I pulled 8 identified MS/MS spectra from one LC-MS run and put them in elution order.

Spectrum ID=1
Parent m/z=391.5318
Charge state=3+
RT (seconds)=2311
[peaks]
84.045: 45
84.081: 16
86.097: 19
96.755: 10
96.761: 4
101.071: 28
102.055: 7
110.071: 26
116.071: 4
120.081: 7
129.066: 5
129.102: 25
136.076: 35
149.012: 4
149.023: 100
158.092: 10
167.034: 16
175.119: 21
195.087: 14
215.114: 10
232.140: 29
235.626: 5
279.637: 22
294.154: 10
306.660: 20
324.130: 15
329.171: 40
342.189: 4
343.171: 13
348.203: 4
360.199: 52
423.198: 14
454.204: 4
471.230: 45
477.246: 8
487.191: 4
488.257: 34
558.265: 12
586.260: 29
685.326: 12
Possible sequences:
  VGHEYVQQGR - 0.99
Chemical formula: C50H77N17O16
Order not shown by the fragments: V1-H3
Ion assignments:
84.045: imm(E-H2O)
101.071: imm(Q)
102.055: imm(E)
110.071: imm(H)
129.102: a(2)
136.076: imm(Y)
158.092: y(1)-NH3
175.119: y(1)
195.087: int(GH)
215.114: y(2)-NH3
232.140: y(2)
294.154: b(3)
324.130: int(GHE)
342.189: y(3)-H2O
343.171: b(6)(2+)
360.199: y(3)
423.198: b(4)
471.230: b(8)(2+)
487.191: int(GHEY)
488.257: y(4)
558.265: a(5)
586.260: b(5)
685.326: b(6)

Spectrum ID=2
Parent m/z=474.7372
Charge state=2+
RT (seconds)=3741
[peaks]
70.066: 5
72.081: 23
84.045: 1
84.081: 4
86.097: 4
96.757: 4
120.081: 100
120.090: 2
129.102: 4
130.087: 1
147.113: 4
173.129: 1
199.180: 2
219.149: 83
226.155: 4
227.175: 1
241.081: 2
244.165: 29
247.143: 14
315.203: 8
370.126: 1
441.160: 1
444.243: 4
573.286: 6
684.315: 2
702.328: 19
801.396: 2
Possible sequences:
  FVEEEAPK - 0.99
Chemical formula: C43H65N9O15
Order not shown by the fragments: none
Ion assignments:
70.066: imm(P)
72.081: imm(V)
84.045: imm(E-H2O)
84.081: imm(K-NH3)
120.081: imm(F)
129.102: y(1)-H2O
130.087: y(1)-NH3
147.113: y(1)
219.149: a(2)
226.155: y(2)-H2O
244.165: y(2)
247.143: b(2)
315.203: y(3)
444.243: y(4)
573.286: y(5)
684.315: y(6)-H2O
702.328: y(6)
801.396: y(7)

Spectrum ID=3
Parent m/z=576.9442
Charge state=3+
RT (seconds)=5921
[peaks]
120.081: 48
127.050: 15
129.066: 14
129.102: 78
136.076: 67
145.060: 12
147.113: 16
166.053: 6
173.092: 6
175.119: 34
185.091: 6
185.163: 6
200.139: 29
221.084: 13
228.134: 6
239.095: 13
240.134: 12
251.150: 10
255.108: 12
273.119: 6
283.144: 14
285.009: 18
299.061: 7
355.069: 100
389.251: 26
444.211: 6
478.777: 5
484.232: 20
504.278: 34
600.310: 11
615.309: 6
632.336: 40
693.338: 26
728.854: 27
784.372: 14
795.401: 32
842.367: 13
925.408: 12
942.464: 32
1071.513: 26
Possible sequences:
  GSQAGEKEFYQDTIR - 0.99
Chemical formula: C74H113N21O27
Order not shown by the fragments: G1-S2, G5-E6, T13-I14
Ion assignments:
120.081: imm(F)
127.050: b(2)-H2O
129.066: int(AG)
136.076: imm(Y)
145.060: b(2)
175.119: y(1)
255.108: b(3)-H2O
273.119: b(3)
389.251: y(3)
444.211: int(GEKE)
504.278: y(4)
600.310: y(9)(2+)
615.309: y(5)-NH3
632.336: y(5)
693.338: y(11)(2+)
728.854: y(12)(2+)
784.372: y(13)-NH3(2+)
795.401: y(6)
942.464: y(7)
1071.513: y(8)

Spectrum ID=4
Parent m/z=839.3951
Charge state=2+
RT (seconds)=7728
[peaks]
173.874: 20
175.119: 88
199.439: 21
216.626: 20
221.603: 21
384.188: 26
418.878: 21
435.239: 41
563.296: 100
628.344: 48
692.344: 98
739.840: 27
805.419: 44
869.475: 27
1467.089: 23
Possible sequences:
  SSGGLNNDQIEQM[Oxidation]IR - 0.90
Chemical formula: C66H112N22O27S
Order not shown by the fragments: S1-Q9, M13-I14
Ion assignments:
175.119: y(1)
384.188: b(5)-H2O
435.239: y(3)
563.296: y(4)
628.344: y(5)-CH4SO
692.344: y(5)
805.419: y(6)

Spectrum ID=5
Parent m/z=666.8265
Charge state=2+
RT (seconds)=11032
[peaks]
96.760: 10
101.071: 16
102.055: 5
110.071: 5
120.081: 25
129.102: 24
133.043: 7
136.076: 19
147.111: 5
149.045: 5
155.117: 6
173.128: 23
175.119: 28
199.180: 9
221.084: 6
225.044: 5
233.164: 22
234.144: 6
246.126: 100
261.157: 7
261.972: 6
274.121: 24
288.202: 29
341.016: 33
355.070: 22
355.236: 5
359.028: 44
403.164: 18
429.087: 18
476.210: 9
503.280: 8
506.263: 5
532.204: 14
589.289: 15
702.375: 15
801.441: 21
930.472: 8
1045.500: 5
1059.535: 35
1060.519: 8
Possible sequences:
  C[Carbamidomethyl]IEEVIIGEDR - 0.99
Chemical formula: C55H93N15O21S
Order not shown by the fragments: C1-I2, G8-D10
Ion assignments:
102.055: imm(E)
133.043: a(1)
175.119: y(1)
246.126: a(2)
274.121: b(2)
403.164: b(3)
476.210: y(4)
532.204: b(4)
589.289: y(5)
702.375: y(6)
801.441: y(7)
930.472: y(8)
1059.535: y(9)

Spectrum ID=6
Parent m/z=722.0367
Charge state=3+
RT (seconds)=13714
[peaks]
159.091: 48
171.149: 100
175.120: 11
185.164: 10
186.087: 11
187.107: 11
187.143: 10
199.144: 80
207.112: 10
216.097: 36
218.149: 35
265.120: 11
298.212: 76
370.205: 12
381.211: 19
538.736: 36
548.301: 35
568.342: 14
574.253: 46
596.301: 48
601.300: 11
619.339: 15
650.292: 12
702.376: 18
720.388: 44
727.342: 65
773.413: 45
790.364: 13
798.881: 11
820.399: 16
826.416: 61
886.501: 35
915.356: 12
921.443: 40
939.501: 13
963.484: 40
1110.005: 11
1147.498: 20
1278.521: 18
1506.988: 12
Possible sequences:
  VVVVGNPANTNC[Carbamidomethyl]LVMSQYAK - 0.90
Chemical formula: C93H154N26O29S2
Order not shown by the fragments: V4-N6, P7-C12, S16-Q17, A19-K20
Ion assignments:
171.149: a(2)
186.087: int(AN)
199.144: b(2)
216.097: int(NT)
218.149: y(2)
298.212: b(3)
370.205: int(VVGN)
381.211: y(3)
568.342: b(6)
596.301: y(5)
727.342: y(6)
790.364: y(14)-NH3(2+)
798.881: y(14)(2+)
826.416: y(7)
939.501: y(8)

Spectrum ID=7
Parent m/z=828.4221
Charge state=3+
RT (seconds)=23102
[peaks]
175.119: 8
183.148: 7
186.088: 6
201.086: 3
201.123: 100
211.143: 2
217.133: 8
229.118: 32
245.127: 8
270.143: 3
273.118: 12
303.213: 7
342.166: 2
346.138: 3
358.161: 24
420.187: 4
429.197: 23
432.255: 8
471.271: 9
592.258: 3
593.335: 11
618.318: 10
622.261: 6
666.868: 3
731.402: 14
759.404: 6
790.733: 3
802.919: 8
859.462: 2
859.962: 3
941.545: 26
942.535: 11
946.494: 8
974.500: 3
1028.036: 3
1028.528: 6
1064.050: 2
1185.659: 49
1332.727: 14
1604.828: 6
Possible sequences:
  DIEAYSSLSGQFPFPIIADEKR - 0.99
Chemical formula: C113H171N27O36
Order not shown by the fragments: D1-I2, G10-Q11, P13-F14, P15-I16, A18-D19
Ion assignments:
175.119: y(1)
183.148: int(PI-CO)
186.088: int(GQ)
201.086: int(EA)
201.123: a(2)
211.143: int(PI)
217.133: int(FP-CO)
229.118: b(2)
245.127: int(FP)
273.118: int(SGQ)
303.213: y(2)
358.161: b(3)
420.187: int(SGQF)
429.197: b(4)
432.255: y(3)
471.271: y(8)(2+)
592.258: b(5)
593.335: y(10)(2+)
618.318: y(5)
666.868: y(11)(2+)
731.402: y(6)
759.404: y(13)(2+)
802.919: y(14)(2+)
859.462: y(15)(2+)
859.962: y(15)(2+) isotope
941.545: y(8)
946.494: y(17)(2+)
1028.036: y(18)(2+)
1185.659: y(10)
1332.727: y(11)
1604.828: y(14)

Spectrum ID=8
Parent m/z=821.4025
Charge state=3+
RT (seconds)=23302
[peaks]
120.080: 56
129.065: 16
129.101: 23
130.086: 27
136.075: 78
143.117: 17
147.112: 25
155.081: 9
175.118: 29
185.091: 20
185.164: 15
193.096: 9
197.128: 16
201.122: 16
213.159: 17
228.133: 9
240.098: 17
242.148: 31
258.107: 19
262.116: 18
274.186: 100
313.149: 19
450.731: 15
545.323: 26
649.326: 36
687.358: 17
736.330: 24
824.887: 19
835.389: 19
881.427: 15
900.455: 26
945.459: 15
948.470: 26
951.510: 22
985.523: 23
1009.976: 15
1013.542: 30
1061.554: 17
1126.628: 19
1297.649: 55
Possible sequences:
  TTQLEQLC[Carbamidomethyl]DFLLENPDRDVR - 0.90
Chemical formula: C104H168N30O37S
Order not shown by the fragments: T1-L4, C8-D9, F10-D18
Ion assignments:
120.080: imm(F)
175.118: y(1)
185.091: b(2)-H2O
274.186: y(2)
313.149: b(3)-H2O
687.358: y(11)(2+)
824.887: y(13)(2+)
881.427: y(14)(2+)
945.459: y(15)(2+)
1009.976: y(16)(2+)

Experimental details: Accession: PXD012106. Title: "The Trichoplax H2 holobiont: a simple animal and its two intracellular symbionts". In terms of species, the sample is from Trichoplax sp. H2. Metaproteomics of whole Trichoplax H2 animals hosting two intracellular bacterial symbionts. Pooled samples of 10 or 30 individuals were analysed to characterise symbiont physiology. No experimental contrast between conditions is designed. Sample details: material: whole animals. Digestion was done with trypsin. Data were collected with HCD fragmentation on Q Exactive.